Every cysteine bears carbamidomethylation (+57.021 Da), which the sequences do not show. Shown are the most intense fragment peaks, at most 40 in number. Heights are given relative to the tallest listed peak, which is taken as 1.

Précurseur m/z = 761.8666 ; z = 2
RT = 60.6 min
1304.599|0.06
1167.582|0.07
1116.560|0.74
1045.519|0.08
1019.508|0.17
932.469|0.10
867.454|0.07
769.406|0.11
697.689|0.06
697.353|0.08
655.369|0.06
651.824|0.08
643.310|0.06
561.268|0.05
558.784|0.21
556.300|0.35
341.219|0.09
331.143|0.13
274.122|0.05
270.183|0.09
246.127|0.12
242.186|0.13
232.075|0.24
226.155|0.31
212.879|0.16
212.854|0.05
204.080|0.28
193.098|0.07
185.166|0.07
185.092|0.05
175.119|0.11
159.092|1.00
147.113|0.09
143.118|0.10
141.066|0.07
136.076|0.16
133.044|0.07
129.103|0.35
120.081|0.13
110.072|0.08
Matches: {"GYWPSYNVPFHR": "99%"}
Molecular formula: C74H95N19O17; Calculated monoisotopic mass: 1521.7153 Da; Share of listed intensity explained: 56%; Bond coverage: 8 of 11; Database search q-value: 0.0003; Observed mass: 1521.719 Da; Order not fixed by the main ion series: G1-Y2, P9-H11
Peak assignments:
1304.599|0.06 <?>
1167.582|0.07 <?>
1116.560|0.74 <y9>
1045.519|0.08 <?>
1019.508|0.17 <y8>
932.469|0.10 <y7>
867.454|0.07 <?>
769.406|0.11 <y6>
697.689|0.06 <?>
697.353|0.08 <?>
655.369|0.06 <y5>
651.824|0.08 <y10++>
643.310|0.06 <y10-NH3++>
561.268|0.05 <int. PSYNV>
558.784|0.21 <y9++>
556.300|0.35 <y4>
341.219|0.09 <?>
331.143|0.13 <?>
274.122|0.05 <?>
270.183|0.09 <?>
246.127|0.12 <?>
242.186|0.13 <?>
232.075|0.24 <?>
226.155|0.31 <?>
212.879|0.16 <?>
212.854|0.05 <?>
204.080|0.28 <?>
193.098|0.07 <a2>
185.166|0.07 <?>
185.092|0.05 <int. PS>
175.119|0.11 <y1>
159.092|1.00 <imm(W)>
147.113|0.09 <?>
143.118|0.10 <?>
141.066|0.07 <?>
136.076|0.16 <imm(Y)>
133.044|0.07 <?>
129.103|0.35 <?>
120.081|0.13 <imm(F)>
110.072|0.08 <imm(H)>

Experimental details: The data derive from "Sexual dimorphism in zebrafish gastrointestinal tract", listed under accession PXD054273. Origin (species): Danio rerio. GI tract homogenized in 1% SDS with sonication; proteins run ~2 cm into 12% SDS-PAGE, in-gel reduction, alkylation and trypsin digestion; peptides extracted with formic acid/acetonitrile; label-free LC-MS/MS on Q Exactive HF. Protein cleavage by trypsin. The instrument was Q Exactive HF, and the fragmentation method was HCD.